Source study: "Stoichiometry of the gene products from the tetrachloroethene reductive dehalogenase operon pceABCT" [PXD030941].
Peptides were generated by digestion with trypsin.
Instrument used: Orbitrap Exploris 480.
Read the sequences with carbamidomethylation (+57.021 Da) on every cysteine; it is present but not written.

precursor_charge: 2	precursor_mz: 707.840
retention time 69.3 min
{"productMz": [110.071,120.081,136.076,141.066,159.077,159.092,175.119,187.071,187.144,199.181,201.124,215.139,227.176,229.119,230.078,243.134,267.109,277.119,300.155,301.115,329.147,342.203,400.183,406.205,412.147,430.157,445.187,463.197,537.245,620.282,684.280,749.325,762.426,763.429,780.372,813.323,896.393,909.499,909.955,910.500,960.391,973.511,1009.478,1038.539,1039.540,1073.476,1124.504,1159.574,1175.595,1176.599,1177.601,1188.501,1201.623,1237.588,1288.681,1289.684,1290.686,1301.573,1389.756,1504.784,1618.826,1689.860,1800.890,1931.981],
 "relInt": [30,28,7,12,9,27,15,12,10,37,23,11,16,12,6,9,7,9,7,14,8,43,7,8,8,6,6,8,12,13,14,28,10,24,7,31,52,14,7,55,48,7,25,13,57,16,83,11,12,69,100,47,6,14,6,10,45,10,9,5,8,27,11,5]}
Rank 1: ILDLFEM[+15.9949]MSGSR, 0.90; alternatively ILDLFEMM[+15.9949]SGSR, 0.10
Positional isomers that this scan does not fully resolve.
PTMs: oxidation on M7
Cleavages seen: 8 of 11
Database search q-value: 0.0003
Neutral mass: 1413.665 Da
Peak assignments for the first candidate:
175.119,y1
406.205,y4
537.245,y5
684.280,y6
813.323,y7
960.391,y8
1073.476,y9
1188.501,y10
227.176,b2
342.203,b3
1009.478,b8
620.282,y6-CH4SO
749.325,y7-CH4SO
896.393,y8-CH4SO
1124.504,y10-CH4SO
1237.588,y11-CH4SO
199.181,a2
120.081,immonium F